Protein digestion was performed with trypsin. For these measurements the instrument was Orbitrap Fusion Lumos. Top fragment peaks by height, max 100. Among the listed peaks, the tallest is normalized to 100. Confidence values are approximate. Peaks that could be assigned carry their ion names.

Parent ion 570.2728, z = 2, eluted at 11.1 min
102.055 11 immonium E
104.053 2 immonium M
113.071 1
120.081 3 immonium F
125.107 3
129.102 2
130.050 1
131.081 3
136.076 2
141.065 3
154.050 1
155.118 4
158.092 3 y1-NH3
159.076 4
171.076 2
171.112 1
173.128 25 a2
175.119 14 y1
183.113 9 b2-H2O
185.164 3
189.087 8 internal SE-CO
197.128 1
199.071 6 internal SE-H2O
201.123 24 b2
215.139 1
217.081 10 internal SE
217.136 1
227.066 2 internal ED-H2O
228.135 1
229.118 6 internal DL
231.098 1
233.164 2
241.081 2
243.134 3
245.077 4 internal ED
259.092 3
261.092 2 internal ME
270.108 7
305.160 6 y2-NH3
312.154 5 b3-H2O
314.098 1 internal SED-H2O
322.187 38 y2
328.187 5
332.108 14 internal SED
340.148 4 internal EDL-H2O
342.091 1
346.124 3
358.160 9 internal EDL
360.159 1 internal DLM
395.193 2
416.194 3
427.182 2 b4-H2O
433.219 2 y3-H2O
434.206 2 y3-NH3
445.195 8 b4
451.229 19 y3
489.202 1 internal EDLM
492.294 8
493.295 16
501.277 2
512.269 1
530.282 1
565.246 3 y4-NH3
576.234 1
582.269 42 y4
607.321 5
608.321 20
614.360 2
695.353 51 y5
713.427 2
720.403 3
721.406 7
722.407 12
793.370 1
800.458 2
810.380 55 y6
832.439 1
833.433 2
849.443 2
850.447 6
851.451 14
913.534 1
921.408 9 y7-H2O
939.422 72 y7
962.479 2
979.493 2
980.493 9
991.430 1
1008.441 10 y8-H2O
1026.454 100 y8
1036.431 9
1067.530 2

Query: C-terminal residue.
R, that is, arginine.

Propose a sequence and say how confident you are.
{"LSEDLMEFR": "very strong, 99%"}

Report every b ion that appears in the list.
b2 and b4.

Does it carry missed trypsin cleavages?
None present.

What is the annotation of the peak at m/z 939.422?
Peak at m/z 939.422, assigned y7: the last 7 residues (EDLMEFR), charge 1+.

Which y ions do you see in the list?
y1, y2, y3, y4, y5, y6, y7 and y8.